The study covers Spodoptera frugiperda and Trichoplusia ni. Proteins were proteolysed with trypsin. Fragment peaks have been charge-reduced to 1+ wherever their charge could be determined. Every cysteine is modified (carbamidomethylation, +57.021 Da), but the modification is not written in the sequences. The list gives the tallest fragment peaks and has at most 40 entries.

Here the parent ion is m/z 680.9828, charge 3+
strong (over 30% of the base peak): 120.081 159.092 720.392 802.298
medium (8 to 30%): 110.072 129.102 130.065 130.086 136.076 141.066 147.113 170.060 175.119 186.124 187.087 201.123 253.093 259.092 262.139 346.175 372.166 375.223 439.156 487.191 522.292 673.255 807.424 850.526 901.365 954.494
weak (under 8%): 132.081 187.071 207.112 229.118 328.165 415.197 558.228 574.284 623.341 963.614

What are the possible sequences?
SFHDADEVWFSPTFIDK (confident, 99%)

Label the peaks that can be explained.
147.113 (y1), 262.139 (y2), 375.223 (y3), 522.292 (y4), 623.341 (y5), 720.392 (y6), 807.424 (y7), 954.494 (y8), 372.166 (b3), 487.191 (b4), 558.228 (b5), 673.255 (b6), 802.298 (b7), 901.365 (b8), 129.102 (y1-H2O), 130.086 (y1-NH3), 207.112 (a2), 187.071 (int DA), 201.123 (int EV-CO), 229.118 (int EV), 253.093 (int HD), 328.165 (int PTF-H2O), 346.175 (int PTF), 415.197 (int EVW), 439.156 (int HDAD), 574.284 (int PTFID), 110.072 (Imm-H), 120.081 (Imm-F), 159.092 (Imm-W)

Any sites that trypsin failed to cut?
There are none.

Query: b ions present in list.
b3, b4, b5, b6, b7 and b8.

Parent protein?
RNA helicase (SFRICE_031634, A0A2H1WIX0, Spodoptera frugiperda), residues 74 to 90; number of other genes with the same peptide: 1.